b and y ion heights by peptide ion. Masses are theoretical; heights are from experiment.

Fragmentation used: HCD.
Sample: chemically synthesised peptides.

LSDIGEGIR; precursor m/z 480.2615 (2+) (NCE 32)
175.119: 10.0 (y1)
201.123: 25.0 (b2)
316.150: 23.0 (b3)
345.224: 12.0 (y3)
474.267: 5.0 (y4)
531.289: 64.0 (y5)
644.373: 34.0 (y6)
759.400: 56.0 (y7)
846.432: 100.0 (y8)

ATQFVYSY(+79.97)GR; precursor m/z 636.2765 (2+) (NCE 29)
173.092: 4.0 (b2)
175.119: 2.0 (y1)
232.140: 3.0 (y2)
301.151: 15.0 (b3)
363.136: 2.0 (y5²⁺)
448.219: 16.0 (b4)
475.170: 6.0 (y3)
547.287: 5.0 (b5)
550.234: 2.0 (y8²⁺)
562.202: 27.0 (y4)
725.265: 100.0 (y5)
824.334: 51.0 (y6)
971.402: 55.0 (y7)

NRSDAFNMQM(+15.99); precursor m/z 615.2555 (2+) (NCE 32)
166.053: 93.0 (y1)
271.151: 5.0 (b2)
294.112: 22.0 (y2)
346.162: 2.0 (b6²⁺)
403.183: 7.0 (b7²⁺)
425.152: 6.0 (y3)
468.703: 7.0 (b8²⁺)
473.210: 27.0 (b4)
544.247: 35.0 (b5)
691.316: 45.0 (b6)
805.359: 100.0 (b7)
936.399: 41.0 (b8)
1064.458: 36.0 (b9)

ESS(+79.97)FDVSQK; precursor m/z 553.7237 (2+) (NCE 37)
147.113: 35.0 (y1)
217.082: 2.0 (b2)
275.171: 18.0 (y2)
362.203: 100.0 (y3)
384.080: 1.0 (b3)
461.272: 55.0 (y4)
576.299: 92.0 (y5)
723.367: 18.0 (y6)
890.366: 2.0 (y7)

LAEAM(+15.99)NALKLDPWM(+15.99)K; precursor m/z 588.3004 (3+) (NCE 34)
147.113: 12.0 (y1)
185.128: 48.0 (b2)
289.144: 1.0 (y4²⁺)
294.148: 33.0 (y2)
314.171: 5.0 (b3)
385.208: 2.0 (b4)
467.247: 2.0 (y7²⁺)
480.228: 6.0 (y3)
577.280: 100.0 (y4)
616.329: 4.0 (y10²⁺)
646.286: 5.0 (b6)
689.846: 5.0 (y11²⁺)
692.307: 9.0 (y5)
717.324: 4.0 (b7)
725.365: 14.0 (y12²⁺)
789.886: 13.0 (y13²⁺)
805.391: 12.0 (y6)
825.405: 14.0 (y14²⁺)
933.486: 12.0 (y7)
958.503: 3.0 (b9)
1046.570: 9.0 (y8)
1117.607: 4.0 (y9)
1231.650: 4.0 (y10)

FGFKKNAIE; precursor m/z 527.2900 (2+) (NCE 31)
148.060: 28.0 (y1)
205.097: 24.0 (b2)
261.145: 20.0 (y2)
351.711: 7.0 (y6²⁺)
352.166: 4.0 (b3)
361.703: 5.0 (b6²⁺)
397.221: 30.0 (b7²⁺)
425.245: 17.0 (y7²⁺)
453.763: 100.0 (b8²⁺)
480.261: 3.0 (b4)
574.320: 12.0 (y5)
608.355: 5.0 (b5)
702.414: 32.0 (y6)
722.398: 8.0 (b6)
793.436: 38.0 (b7)
849.483: 11.0 (y7)
906.504: 21.0 (y8)

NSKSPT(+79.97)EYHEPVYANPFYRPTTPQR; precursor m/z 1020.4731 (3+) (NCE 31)
175.119: 12.0 (y1)
330.177: 11.0 (b3)
417.209: 36.0 (b4)
631.836: 8.0 (y10²⁺)
699.378: 8.0 (y6)
724.376: 8.0 (y12²⁺)
805.907: 7.0 (y13²⁺)
903.968: 100.0 (y15²⁺)
968.489: 33.0 (y16²⁺)
1037.019: 56.0 (y17²⁺)
1118.550: 40.0 (y18²⁺)
1183.072: 29.0 (y19²⁺)
1322.105: 9.0 (y21²⁺)